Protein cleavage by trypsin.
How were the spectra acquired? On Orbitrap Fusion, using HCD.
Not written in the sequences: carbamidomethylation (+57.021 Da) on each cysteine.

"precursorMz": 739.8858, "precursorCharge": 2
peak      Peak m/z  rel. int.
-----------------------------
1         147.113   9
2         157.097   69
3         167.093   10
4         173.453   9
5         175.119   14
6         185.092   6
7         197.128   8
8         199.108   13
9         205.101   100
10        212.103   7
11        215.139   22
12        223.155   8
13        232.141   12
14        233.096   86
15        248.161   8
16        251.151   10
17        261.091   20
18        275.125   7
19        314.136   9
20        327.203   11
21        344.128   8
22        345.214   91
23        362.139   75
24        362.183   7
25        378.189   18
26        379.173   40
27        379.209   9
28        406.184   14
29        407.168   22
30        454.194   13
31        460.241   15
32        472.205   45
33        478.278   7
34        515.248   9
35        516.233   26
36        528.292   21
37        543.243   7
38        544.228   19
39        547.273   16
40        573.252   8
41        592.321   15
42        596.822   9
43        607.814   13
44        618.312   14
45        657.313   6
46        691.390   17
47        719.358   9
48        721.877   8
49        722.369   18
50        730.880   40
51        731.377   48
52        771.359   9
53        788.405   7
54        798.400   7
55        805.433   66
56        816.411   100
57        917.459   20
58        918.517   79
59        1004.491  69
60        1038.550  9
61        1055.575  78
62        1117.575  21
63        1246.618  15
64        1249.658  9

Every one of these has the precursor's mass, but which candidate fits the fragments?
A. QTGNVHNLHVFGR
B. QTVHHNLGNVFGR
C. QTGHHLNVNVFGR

C, QTGHHLNVNVFGR.

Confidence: 99%
Labelled peaks:
y1: 175.119
b2-H2O: 212.103
y2: 232.141
internal LNV: 327.203
y3-NH3: 362.183
y3: 379.209
b4-H2O: 406.184
b4-NH3: 407.168
y4: 478.278
y9++: 528.292
b5-H2O: 543.243
b5-NH3: 544.228
y5: 592.321
y10++: 596.822
b6-NH3: 657.313
y6: 691.390
precursor-H2O++: 730.880
precursor-NH3++: 731.377
b7-NH3: 771.359
y7-NH3: 788.405
y7: 805.433
y8: 918.517
y9-NH3: 1038.550
y9: 1055.575
y11: 1249.658
Probably mixed in: TMEISTPTASDPTK (2+, m/z 739.86): y1 147.113, b2 233.096, y2 248.161, y3 345.214, b3 362.139, y4 460.241, y5 547.273, y6 618.312, y7 719.358, y8 816.411, y9 917.459, y10 1004.491, y11 1117.575, y12 1246.618